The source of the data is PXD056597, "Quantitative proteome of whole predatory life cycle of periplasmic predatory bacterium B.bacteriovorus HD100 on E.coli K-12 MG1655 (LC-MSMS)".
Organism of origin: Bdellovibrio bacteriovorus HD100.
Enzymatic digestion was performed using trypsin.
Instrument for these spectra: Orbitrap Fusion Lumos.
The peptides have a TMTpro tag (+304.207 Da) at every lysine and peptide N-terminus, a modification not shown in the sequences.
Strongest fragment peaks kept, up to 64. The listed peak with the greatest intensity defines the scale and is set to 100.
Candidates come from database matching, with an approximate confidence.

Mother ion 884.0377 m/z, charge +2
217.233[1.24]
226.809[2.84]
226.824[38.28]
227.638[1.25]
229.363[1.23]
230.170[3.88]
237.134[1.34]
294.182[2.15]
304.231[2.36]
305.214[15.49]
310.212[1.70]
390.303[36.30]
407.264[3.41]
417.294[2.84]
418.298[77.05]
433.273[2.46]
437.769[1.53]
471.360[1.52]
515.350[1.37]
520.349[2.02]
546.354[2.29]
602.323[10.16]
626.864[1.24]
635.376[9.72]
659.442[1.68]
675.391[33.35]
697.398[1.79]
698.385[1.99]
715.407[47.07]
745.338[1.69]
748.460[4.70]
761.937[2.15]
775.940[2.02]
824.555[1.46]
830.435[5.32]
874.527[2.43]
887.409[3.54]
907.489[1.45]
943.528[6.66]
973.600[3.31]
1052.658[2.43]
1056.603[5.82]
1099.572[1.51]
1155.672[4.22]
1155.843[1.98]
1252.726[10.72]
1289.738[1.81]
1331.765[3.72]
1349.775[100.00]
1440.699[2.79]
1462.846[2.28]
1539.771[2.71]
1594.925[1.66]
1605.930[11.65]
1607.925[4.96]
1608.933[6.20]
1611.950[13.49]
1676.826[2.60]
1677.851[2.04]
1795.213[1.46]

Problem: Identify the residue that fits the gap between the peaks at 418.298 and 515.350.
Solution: The gap equals 97.052 and corresponds to proline (P), which has a residue mass of 97.053.

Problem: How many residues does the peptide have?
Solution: 14 residues long.

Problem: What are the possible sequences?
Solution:
* IPPVLIDLPSVSGR	confident

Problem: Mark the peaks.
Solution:
1349.78: y13
418.30: b1
715.41: y7
390.30: a1
675.39: y13++
305.21: intact tag
1252.73: y12
602.32: y6
635.38: internal PPVLID
1056.60: y10
830.44: y8
1155.67: y11
1331.77: y13-H2O
407.26: internal PPVL
1052.66: b7
294.18: internal PPV
520.35: internal PPVLI
698.39: y7-NH3
697.40: y7-H2O
310.21: internal PVL
824.56: b5
515.35: b2
626.86: y12++

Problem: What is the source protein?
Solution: Putative Flp pilus-assembly TadG-like N-terminal domain-containing protein (Bd0148, Q6MRD9), residues 164 to 177.